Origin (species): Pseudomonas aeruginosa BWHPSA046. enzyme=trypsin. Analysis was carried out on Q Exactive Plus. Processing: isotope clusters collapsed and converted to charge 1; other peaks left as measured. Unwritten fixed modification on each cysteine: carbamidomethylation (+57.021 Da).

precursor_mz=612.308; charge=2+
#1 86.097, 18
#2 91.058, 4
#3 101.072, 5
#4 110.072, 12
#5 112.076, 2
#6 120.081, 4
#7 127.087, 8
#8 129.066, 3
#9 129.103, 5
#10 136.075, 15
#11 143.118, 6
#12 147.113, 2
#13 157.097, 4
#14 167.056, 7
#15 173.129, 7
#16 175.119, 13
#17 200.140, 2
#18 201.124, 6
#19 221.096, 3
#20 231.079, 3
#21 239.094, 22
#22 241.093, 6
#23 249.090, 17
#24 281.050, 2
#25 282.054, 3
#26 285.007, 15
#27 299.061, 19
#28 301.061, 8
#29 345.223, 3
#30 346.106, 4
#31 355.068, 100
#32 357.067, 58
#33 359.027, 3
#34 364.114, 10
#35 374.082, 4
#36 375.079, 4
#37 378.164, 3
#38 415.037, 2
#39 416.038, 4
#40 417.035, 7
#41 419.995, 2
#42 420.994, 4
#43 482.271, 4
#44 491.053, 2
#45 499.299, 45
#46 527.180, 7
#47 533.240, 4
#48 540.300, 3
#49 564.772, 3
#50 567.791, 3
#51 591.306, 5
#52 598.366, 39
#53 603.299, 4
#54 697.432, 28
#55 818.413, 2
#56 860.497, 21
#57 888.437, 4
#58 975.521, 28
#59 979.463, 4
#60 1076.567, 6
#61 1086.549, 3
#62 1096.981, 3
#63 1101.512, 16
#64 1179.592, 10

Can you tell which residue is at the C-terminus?
R = arginine.

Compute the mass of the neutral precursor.
Mass (neutral) 1222.601 Da, computed as (m/z − 1.00728) × 2.

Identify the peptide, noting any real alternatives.
M[Oxidation]TDYVVPAGVR, probability 99%

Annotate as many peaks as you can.
  136.075 immonium Y
  175.119 y1
  221.096 a2
  231.079 b2-H2O
  249.090 b2
  346.106 b3-H2O
  364.114 b3
  378.164 int DYV
  482.271 y5-NH3
  499.299 y5
  527.180 b4
  598.366 y6
  603.299 precursor-H2O++
  697.432 y7
  860.497 y8
  975.521 y9
  1076.567 y10

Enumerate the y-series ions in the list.
y1, y5, y6, y7, y8, y9 and y10.

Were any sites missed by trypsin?
Zero.

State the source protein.
2,3,4,5-tetrahydropyridine-2,6-dicarboxylate N-succinyltransferase (dapD, G3XD76), residues 173 to 183.

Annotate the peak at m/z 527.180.
You are looking at b4 at m/z 527.180, which corresponds to the first 4 residues (MTDY), charge 1+.